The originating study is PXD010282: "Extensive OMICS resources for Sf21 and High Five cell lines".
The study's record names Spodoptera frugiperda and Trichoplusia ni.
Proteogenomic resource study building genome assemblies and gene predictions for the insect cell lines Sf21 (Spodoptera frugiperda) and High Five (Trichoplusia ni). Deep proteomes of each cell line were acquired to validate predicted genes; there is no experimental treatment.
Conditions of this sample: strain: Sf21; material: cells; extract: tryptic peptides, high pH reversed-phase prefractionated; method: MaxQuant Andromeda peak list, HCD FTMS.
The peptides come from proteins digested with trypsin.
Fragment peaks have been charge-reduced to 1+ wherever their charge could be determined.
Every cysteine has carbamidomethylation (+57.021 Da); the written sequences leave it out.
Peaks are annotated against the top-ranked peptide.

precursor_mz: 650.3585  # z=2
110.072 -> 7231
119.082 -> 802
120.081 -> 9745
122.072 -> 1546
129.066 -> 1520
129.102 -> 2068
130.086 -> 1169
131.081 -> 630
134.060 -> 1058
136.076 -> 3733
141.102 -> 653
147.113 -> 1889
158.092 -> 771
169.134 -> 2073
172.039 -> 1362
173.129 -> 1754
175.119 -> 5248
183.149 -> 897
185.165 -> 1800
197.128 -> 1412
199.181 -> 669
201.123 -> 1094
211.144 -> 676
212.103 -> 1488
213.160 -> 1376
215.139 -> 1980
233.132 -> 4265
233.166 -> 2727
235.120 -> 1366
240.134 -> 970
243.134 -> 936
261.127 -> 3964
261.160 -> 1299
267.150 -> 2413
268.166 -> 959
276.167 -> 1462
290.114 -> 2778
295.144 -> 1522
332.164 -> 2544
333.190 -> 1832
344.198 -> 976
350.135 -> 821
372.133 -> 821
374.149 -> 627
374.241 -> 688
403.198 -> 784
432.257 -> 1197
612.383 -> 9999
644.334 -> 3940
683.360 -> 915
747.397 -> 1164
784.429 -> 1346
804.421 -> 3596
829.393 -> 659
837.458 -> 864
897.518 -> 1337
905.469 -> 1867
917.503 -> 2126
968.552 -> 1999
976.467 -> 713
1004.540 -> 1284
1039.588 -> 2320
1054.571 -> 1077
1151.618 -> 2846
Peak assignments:
ion	m/z
y1	175.12
y5	612.38
y7	784.43
y8	897.52
y9	968.55
y10	1039.59
b2	261.13
b3	332.16
b4	403.20
y1-NH3	158.09
b2-CH4SO	197.13
b3-CH4SO	268.17
a2	233.13
Top candidate: M(+15.99)LAALGDPNLLR
Posterior probability: 99%
PTMs: oxidation on M1
Formula: C56H98N16O17S
Error: +0.6 ppm
Explained intensity: 29%
Bonds covered: 6 of 11
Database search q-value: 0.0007
Observed mass: 1298.702 Da